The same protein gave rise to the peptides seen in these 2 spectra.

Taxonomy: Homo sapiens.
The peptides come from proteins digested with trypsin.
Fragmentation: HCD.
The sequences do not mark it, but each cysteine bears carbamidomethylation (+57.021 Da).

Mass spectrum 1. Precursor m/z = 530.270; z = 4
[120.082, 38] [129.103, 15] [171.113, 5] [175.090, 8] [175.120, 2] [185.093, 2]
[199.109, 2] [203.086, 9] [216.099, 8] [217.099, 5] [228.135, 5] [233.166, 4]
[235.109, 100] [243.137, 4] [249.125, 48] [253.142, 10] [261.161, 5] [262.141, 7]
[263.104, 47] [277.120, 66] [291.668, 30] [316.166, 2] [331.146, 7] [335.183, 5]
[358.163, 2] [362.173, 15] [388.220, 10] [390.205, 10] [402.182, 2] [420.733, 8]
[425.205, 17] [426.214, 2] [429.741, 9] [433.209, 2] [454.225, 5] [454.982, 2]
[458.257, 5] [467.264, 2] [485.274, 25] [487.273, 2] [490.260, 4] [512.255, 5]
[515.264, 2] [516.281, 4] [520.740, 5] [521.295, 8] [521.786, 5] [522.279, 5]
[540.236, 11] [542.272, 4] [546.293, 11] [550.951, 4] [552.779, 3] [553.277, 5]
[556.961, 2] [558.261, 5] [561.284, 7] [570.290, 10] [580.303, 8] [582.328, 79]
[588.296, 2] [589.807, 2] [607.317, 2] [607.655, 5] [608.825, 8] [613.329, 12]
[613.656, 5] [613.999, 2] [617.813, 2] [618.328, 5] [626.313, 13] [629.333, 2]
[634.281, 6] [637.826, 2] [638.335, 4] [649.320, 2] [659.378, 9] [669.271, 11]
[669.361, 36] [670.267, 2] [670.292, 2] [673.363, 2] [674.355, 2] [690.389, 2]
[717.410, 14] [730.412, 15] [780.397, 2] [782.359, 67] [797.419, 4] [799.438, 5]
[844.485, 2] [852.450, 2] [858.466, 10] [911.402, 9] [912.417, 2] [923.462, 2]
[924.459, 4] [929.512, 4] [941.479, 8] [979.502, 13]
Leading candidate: DFVAPHLAQPTGSQSPPPGSK 0.90
Peak labels: {"a2": 235.109, "y6": 582.328, "b2": 263.104, "imm F": 120.082, "y7": 669.361, "y6++": 291.668, "y5": 485.274, "b3": 362.173, "y1-H2O": 129.103, "b9": 979.502, "y4": 388.220, "y8-H2O++": 390.205, "y12++": 570.290, "int(SQ)": 216.099, "y10": 941.479, "b11-H2O++": 580.303, "y12-H2O++": 561.284, "int(VA)": 171.113, "b5-H2O": 512.255, "y7++": 335.183, "b9++": 490.260, "y8": 797.419, "y5++": 243.137, "int(PT)": 199.109, "int(SP)": 185.093, "y10-H2O": 923.462, "b12++": 617.813, "b4": 433.209, "y5-H2O": 467.264}

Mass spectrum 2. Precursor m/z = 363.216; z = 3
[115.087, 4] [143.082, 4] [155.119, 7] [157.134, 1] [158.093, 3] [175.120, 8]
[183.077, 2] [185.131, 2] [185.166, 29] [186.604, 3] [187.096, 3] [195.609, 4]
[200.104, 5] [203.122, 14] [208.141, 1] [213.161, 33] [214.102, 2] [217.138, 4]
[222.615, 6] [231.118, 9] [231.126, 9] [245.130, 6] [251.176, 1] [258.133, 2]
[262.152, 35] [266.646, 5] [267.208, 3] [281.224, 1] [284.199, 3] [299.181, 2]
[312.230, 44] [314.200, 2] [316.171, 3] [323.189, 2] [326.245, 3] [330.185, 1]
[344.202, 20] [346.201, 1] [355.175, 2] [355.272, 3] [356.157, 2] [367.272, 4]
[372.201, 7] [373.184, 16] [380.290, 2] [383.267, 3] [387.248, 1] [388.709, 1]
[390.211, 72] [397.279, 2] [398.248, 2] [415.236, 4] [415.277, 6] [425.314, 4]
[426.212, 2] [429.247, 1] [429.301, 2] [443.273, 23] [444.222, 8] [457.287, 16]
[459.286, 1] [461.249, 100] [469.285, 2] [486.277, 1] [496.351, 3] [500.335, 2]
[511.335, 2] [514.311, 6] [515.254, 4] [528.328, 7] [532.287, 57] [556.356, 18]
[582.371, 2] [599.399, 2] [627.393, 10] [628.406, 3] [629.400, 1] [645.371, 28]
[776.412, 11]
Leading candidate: VLVMLAAQSR 0.99
Peak labels: {"y4": 461.249, "y3": 390.211, "y5": 532.287, "b3": 312.230, "y2": 262.152, "b2": 213.161, "a2": 185.166, "y6": 645.371, "b4": 443.273, "int(LVM)": 344.202, "b5": 556.356, "int(LVML)": 457.287, "y3-NH3": 373.184, "int(VM-CO)": 203.122, "y7": 776.412, "b6": 627.393, "int(VM)": 231.118, "y4++": 231.126, "y4-NH3": 444.222, "y1": 175.120, "y3-H2O": 372.201, "y4-NH3++": 222.615, "a4": 415.277, "int(AQ)": 200.104, "y5++": 266.646, "int(AA-CO)": 115.087, "int(AA)": 143.082, "y3++": 195.609, "int(VMLA)": 415.236, "y3-H2O++": 186.604, "y3-NH3++": 187.096, "int(MLA)": 316.171, "y1-NH3": 158.093, "y6++": 323.189, "a6": 599.399, "y5-NH3++": 258.133, "int(LA)": 185.131, "y7++": 388.709, "int(LA-CO)": 157.134, "y9-NH3++": 486.277}

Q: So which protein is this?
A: FAST kinase domain-containing protein 4 (TBRG4, Q969Z0).

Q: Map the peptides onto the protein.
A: VLVMLAAQSR (261-270), DFVAPHLAQPTGSQSPPPGSK (539-559).

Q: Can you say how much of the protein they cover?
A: 31/631 residues (5%).